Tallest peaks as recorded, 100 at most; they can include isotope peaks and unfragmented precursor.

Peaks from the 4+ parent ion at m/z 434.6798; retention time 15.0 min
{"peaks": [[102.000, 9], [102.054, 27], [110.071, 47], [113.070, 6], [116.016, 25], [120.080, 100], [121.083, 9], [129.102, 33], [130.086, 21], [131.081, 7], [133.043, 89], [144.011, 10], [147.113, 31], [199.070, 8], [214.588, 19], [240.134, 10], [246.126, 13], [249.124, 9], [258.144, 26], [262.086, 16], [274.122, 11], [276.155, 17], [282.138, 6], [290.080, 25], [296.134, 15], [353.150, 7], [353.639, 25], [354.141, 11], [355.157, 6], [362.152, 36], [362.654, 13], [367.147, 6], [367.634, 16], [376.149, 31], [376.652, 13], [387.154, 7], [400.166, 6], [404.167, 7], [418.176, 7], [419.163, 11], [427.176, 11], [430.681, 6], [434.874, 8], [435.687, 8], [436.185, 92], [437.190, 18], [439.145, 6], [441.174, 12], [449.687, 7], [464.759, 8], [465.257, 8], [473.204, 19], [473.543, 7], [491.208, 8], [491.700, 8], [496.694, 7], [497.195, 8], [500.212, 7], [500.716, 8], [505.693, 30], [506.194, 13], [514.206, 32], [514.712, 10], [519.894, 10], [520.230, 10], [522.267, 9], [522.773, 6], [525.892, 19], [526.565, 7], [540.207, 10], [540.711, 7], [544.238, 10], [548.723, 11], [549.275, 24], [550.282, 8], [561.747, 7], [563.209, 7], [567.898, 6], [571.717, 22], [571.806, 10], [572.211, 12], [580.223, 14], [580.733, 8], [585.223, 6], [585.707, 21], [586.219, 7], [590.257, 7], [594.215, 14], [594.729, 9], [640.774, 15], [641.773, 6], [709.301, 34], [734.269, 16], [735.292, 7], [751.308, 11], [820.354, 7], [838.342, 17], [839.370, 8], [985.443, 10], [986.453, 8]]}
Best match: C[Carbamidomethyl]GTHTGHFEC[Carbamidomethyl]IC[Carbamidomethyl]EK
Estimated confidence: 99%
Mods: carbamidomethylation on C1, carbamidomethylation on C10 and carbamidomethylation on C12
Matched intensity: 51%
Cleavages seen: 11 of 13
From protein: Sushi, von Willebrand factor type A, EGF and pentraxin domain-containing protein 1 (SVEP1, Q4LDE5)
Residues: 296-309
Precursor neutral mass: 1734.690 Da
Ion assignments: 120.08 imm. F | 133.04 a1 | 110.07 imm. H | 709.30 y5 | 129.10 y1-H2O | 514.21 b9++ | 376.15 b7++ | 147.11 y1 | 102.05 imm. E | 258.14 y2-H2O | 290.08 internal EC[Carbamidomethyl] | 549.28 y4 | 130.09 y1-NH3 | 473.20 y11+++ | 525.89 y13+++ | 838.34 y6 | 276.16 y2 | 262.09 internal EC[Carbamidomethyl]-CO | 296.13 internal GTH | 640.77 y10++ | 594.22 b10++ | 246.13 internal C[Carbamidomethyl]I-CO | 376.65 b7++ iso1 | 419.16 y3-NH3 | 274.12 internal C[Carbamidomethyl]I | 751.31 b7 | 514.71 b9++ iso1 | 121.08 imm. F iso1 | 550.28 y4 iso1 | 590.26 y9++ | 449.69 b8++ | 561.75 y8++ | 473.54 y11+++ iso1 | 418.18 y3-H2O | 355.16 y5++ | 367.15 b7-H2O++ | 585.22 b10-H2O++

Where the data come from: Sample from Homo sapiens. Protease used: trypsin. The fragmentation method was HCD.